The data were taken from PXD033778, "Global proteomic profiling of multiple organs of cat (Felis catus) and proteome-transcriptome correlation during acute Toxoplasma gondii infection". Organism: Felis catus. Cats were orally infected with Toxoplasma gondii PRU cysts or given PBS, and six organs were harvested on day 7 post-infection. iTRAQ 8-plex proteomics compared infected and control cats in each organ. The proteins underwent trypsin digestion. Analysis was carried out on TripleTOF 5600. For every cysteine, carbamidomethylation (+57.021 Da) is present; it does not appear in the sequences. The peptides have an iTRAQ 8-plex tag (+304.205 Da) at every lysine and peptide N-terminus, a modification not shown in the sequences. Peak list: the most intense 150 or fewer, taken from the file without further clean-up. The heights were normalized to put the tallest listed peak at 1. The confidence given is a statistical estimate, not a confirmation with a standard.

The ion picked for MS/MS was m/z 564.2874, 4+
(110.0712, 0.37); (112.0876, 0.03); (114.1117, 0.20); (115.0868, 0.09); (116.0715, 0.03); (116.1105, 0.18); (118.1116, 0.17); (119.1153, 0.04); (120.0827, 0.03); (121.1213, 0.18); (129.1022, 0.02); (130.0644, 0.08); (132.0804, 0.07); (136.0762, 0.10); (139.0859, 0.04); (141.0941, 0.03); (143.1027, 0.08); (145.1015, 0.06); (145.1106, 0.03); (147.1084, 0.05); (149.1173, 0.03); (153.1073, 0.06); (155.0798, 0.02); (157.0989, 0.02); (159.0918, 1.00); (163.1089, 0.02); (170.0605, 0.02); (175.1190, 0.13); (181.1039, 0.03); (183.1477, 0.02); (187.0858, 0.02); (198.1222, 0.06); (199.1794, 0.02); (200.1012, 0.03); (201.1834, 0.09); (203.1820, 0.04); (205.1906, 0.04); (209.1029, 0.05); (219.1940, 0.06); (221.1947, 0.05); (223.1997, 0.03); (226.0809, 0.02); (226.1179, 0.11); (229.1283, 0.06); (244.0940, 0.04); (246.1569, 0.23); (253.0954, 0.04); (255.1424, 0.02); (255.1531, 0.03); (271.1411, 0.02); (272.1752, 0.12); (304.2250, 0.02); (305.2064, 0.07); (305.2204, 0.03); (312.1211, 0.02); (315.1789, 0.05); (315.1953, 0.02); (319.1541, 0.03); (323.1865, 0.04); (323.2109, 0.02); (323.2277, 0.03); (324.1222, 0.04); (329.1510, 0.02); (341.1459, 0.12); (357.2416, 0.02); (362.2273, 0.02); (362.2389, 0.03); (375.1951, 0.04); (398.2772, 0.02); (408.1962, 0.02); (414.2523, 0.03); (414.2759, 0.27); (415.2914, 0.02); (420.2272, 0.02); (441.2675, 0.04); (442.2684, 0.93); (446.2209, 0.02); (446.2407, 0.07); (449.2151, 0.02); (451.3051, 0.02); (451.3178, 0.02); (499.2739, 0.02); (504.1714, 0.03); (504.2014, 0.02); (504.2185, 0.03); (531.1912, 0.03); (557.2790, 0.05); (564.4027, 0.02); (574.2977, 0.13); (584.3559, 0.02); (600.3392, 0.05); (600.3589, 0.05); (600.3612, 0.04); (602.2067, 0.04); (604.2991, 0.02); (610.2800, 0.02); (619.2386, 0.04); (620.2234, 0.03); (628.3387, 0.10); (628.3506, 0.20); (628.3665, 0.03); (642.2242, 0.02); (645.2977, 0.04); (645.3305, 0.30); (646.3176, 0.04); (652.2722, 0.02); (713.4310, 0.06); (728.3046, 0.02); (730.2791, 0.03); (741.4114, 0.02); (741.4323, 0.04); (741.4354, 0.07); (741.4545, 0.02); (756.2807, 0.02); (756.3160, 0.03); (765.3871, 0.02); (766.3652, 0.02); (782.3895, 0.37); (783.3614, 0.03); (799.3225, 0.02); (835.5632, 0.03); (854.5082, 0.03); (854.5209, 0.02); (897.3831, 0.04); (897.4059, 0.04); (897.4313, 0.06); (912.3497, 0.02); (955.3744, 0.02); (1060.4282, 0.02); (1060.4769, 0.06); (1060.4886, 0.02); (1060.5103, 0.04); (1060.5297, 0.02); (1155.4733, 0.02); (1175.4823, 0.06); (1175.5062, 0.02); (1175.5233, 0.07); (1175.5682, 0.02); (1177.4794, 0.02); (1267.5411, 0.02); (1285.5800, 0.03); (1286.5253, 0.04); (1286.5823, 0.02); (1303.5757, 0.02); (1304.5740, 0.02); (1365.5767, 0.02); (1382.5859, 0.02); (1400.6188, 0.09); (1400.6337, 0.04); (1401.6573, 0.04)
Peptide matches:
* HWILPQDYDHAQAEAR, probability 99%
PTMs: only the fixed ones; Formula: C94[13C]7H148N29[15N]O29; Calculated monoisotopic mass: 2253.1234 Da; Explained intensity: 63%; Bonds covered: 15 of 15; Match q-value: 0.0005; Protein: EF-hand domain-containing protein (RCN1, A0ABI7XJI8); Location: 271-286; Taxon: Felis catus; Measured neutral mass: 2253.120 Da; Stretches of unproven order: none
Labelled peaks:
110.0712  immonium H
112.0876  immonium R-NH3
114.1117  reporter ion
116.1105  reporter ion
118.1116  reporter ion
119.1153  reporter ion
121.1213  reporter ion
136.0762  immonium Y
159.0918  immonium W
175.1190  y1
198.1222  int. PQ-CO
200.1012  int. AQ
209.1029  int. HA
226.1179  int. PQ
229.1283  y2-NH3
244.0940  int. QD
246.1569  y2
271.1411  int. AQA
341.1459  int. PQD
375.1951  y3
408.1962  int. HAQA
414.2759  a1
442.2684  b1
446.2407  y4
449.2151  y8^2
574.2977  y5
600.3589  a2
619.2386  int. PQDYD
628.3506  b2
645.3305  y6
713.4310  a3
741.4354  b3
782.3895  y7
854.5082  b4
897.4059  y8
1060.4769  y9
1175.5062  y10
1286.5253  y11-NH3
1303.5757  y11
1304.5740  y11+i
1382.5859  y12-H2O
1400.6188  y12